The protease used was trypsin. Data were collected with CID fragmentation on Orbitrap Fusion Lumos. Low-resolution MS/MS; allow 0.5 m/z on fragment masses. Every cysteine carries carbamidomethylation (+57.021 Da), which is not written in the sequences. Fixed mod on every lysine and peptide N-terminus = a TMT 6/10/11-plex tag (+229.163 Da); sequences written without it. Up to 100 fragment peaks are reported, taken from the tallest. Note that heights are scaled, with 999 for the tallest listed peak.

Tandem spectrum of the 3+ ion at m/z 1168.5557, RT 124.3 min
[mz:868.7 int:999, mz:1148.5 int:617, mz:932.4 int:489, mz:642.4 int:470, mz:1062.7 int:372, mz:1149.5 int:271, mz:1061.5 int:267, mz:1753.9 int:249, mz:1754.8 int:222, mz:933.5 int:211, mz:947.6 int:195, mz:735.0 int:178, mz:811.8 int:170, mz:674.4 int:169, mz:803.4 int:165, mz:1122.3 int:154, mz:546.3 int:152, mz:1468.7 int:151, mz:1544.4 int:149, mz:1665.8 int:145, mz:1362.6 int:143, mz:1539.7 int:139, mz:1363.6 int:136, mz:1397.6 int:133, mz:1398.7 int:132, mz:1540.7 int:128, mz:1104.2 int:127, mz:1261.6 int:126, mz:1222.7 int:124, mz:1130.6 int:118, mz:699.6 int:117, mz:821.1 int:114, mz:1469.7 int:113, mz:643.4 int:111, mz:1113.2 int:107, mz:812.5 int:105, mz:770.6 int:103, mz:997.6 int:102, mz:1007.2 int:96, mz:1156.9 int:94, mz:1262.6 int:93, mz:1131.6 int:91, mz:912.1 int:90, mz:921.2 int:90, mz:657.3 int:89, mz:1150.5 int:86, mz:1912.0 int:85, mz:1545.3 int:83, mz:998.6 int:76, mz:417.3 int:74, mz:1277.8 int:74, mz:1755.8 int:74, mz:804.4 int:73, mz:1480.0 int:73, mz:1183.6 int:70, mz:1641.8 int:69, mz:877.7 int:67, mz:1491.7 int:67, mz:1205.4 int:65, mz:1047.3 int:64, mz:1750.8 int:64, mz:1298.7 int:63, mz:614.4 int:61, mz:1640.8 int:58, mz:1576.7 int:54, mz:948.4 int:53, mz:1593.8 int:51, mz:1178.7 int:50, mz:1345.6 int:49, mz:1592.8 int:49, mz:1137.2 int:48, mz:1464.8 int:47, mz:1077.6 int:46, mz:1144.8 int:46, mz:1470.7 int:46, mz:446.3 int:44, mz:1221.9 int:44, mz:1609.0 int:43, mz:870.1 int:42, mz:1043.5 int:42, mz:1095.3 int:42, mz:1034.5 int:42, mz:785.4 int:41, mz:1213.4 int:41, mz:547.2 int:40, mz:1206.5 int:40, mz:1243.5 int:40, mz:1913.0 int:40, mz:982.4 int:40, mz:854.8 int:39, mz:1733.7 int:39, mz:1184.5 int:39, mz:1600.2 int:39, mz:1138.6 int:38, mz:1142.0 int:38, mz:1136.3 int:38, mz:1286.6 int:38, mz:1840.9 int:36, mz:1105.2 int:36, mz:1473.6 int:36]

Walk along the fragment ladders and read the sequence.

The uncharged mass of the precursor at m/z 1168.5557 (3+) is 3502.645 Da.

From a start of water plus a proton (19.018), the y ions read from the C-terminal end:
y? 417.3: +398.3 = a gap that this step does not resolve
y? 546.3: +129.0 = E
y? 674.4: +128.1 = Q
y? 803.4: +129.0 = E
y? 932.4: +129.0 = E
y? 1061.5: +129.1 = E
y? 1148.5: +87.0 = S
y? 1261.6: +113.1 = L/I
y? 1362.6: +101.0 = T
y? 1491.7: +129.1 = E
y? 1592.8: +101.1 = T
y? 1750.8: +158.0 = a gap that may be A + S, or G + T (this step gives no order)
Interval from the last y ion to the full peptide (MH+): 1752.9 = a gap that this step does not resolve

The b-ion series, read from the N-terminus, with a start of 1.007 (one proton):
b2 446.3: +445.3 = a gap that may be D + T, or E + S, after taking off the terminal +229.16 (this step gives no order)
b4 642.4: +196.1 = a gap that may be P + V (this step gives no order)
b? 997.6: +355.2 = a gap that this step does not resolve
b? 1183.6: +186.0 = a gap that may be W, or A + D, or E + G, or S + V (this step gives no order)
b? 1298.7: +115.1 = D
b? 1397.6: +98.9 = V
b? 1468.7: +71.1 = A
b? 1539.7: +71.0 = A
b? 1640.8: +101.1 = T
b? 1753.9: +113.1 = L/I
b? 1840.9: +87.0 = S
b? 1912.0: +71.1 = A

Partial sequence: {445.3}{196.1}{355.2}{186.0}DVAATLSATETLSEEEQE{398.3}. Read L as L or I.

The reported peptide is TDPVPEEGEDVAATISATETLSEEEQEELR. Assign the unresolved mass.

- (tmt)-TD: calculated 445.238, observed 445.3
- PV: calculated 196.121, observed 196.1
- PEE: calculated 355.138, observed 355.2
- GE: calculated 186.064, observed 186.0
- ELR: calculated 398.228, observed 398.3
Calculated mass 3502.653 Da; observed 3502.645 Da.

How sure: 99%
Interpreted peaks: 417.3 -> y3; 546.3 -> y4; 674.4 -> y5; 803.4 -> y6; 932.4 -> y7; 1061.5 -> y8; 1148.5 -> y9; 1261.6 -> y10; 1362.6 -> y11; 1491.7 -> y12; 1592.8 -> y13; 1750.8 -> y15; 446.3 -> b2; 642.4 -> b4; 997.6 -> b7; 1183.6 -> b9; 1298.7 -> b10; 1397.6 -> b11; 699.6 -> b11^2; 1468.7 -> b12; 735.0 -> b12^2; 1539.7 -> b13; 1640.8 -> b14; 821.1 -> b14^2; 1753.9 -> b15; 877.7 -> b15^2; 1840.9 -> b16; 921.2 -> b16^2; 1912.0 -> b17; 1007.2 -> b18^2; 1122.3 -> b20^2; 1178.7 -> b21^2; 1286.6 -> b23^2; 1544.4 -> b27^2; 1665.8 -> b29^2; 657.3 -> y5-17; 785.4 -> y6-18; 1043.5 -> y8-18; 1130.6 -> y9-18; 1243.5 -> y10-18; 1345.6 -> y11-17; 1473.6 -> y12-18; 1733.7 -> y15-17; 868.7 -> b15-18^2; 912.1 -> b16-18^2; 947.6 -> b17-18^2; 1062.7 -> b19-18^2; 1113.2 -> b20-18^2; 1277.8 -> b23-18^2; 614.4 -> a4; 547.2 -> y4 M+1; 643.4 -> b4 M+1; 804.4 -> y6 M+1; 933.5 -> y7 M+1; 998.6 -> b7 M+1; 1131.6 -> y9-18 M+1; 1149.5 -> y9 M+1; 1184.5 -> b9 M+1; 1262.6 -> y10 M+1; 1363.6 -> y11 M+1; 1398.7 -> b11 M+1; 1469.7 -> b12 M+1; 1540.7 -> b13 M+1; 1593.8 -> y13 M+1; 1641.8 -> b14 M+1; 1754.8 -> b15 M+1; 1913.0 -> b17 M+1